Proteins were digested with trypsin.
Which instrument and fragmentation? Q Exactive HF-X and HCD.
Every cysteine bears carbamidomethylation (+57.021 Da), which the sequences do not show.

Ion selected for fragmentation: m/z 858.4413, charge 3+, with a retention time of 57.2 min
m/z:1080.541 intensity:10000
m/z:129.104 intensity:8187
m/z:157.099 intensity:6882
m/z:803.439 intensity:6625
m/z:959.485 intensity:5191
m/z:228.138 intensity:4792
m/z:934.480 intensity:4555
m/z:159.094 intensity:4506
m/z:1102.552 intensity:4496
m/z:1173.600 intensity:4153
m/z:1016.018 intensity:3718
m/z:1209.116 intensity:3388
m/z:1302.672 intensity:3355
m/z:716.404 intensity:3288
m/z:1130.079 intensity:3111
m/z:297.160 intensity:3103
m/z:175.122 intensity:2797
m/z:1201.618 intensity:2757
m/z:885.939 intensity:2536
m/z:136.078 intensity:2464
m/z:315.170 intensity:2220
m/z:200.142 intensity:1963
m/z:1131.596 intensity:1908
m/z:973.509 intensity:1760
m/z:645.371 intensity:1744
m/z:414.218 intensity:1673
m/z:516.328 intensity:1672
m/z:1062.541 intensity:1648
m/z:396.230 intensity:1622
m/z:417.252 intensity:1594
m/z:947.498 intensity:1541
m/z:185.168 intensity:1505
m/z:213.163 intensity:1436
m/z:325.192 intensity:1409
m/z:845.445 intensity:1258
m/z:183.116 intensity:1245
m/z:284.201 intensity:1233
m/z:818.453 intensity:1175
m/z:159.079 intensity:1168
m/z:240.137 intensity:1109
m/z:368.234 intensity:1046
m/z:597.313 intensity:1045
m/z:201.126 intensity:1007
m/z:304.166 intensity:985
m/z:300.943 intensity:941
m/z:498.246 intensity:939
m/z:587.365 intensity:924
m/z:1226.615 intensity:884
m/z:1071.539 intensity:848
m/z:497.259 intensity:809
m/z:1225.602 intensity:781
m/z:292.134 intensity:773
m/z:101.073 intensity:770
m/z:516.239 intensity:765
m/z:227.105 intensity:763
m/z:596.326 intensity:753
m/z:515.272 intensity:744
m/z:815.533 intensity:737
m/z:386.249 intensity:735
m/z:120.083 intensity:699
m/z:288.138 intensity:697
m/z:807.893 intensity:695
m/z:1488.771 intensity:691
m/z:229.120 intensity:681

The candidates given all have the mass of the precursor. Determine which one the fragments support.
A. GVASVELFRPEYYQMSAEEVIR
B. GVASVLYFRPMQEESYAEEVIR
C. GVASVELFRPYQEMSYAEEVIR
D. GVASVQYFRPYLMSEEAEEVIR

Answer: A (GVASVELFRPEYYQMSAEEVIR). How many b and y ions match? 15 for A, 8 for B, 12 for C and 9 for D.

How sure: secure
Fragment ions: 101.073 (imm(Q)), 120.083 (imm(F)), 129.104 (a2), 136.078 (imm(Y)), 157.099 (b2), 159.079 (int(AS)), 175.122 (y1), 185.168 (int(VI-CO)), 200.142 (a3), 201.126 (int(VE-CO)), 213.163 (int(VI)), 227.105 (int(PE)), 228.138 (b3), 229.120 (int(VE)), 292.134 (int(YQ)), 297.160 (b4-H2O), 315.170 (b4), 396.230 (b5-H2O), 645.371 (y5), 716.404 (y6), 803.439 (b8), 807.893 (y13²⁺), 885.939 (b15²⁺), 934.480 (y8), 959.485 (y15²⁺), 1016.018 (y16²⁺), 1062.541 (y9), 1071.539 (y17-H2O²⁺), 1080.541 (y17²⁺), 1130.079 (y18²⁺), 1173.600 (y19²⁺), 1209.116 (y20²⁺), 1225.602 (y10), 1226.615 (y10 13C)